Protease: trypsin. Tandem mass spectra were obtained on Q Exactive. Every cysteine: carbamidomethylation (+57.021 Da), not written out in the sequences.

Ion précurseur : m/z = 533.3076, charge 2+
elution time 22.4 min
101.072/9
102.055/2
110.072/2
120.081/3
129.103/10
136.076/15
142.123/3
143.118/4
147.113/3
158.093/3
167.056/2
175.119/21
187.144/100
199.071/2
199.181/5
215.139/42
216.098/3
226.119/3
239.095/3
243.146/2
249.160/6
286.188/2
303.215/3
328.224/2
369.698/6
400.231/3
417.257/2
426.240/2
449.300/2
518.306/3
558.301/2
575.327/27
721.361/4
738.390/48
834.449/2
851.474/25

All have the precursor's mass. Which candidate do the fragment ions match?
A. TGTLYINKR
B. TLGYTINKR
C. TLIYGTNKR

Pick C, TLIYGTNKR. b and y ions matched in the spectrum: 3 for A, 6 for B and 11 for C.

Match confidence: 90%
Lower-ranked matches: TLIYASNKR (confidence 5%)
Peaks accounted for, taking the likeliest candidate: {"175.119": "y1", "303.215": "y2", "417.257": "y3", "518.306": "y4", "575.327": "y5", "738.390": "y6", "369.698": "y6^2", "851.474": "y7", "426.240": "y7^2", "215.139": "b2", "328.224": "b3", "158.093": "y1-NH3", "286.188": "y2-NH3", "400.231": "y3-NH3", "558.301": "y5-NH3", "721.361": "y6-NH3", "834.449": "y7-NH3", "187.144": "a2", "216.098": "internal-TN", "243.146": "internal-NK", "136.076": "imm Y"}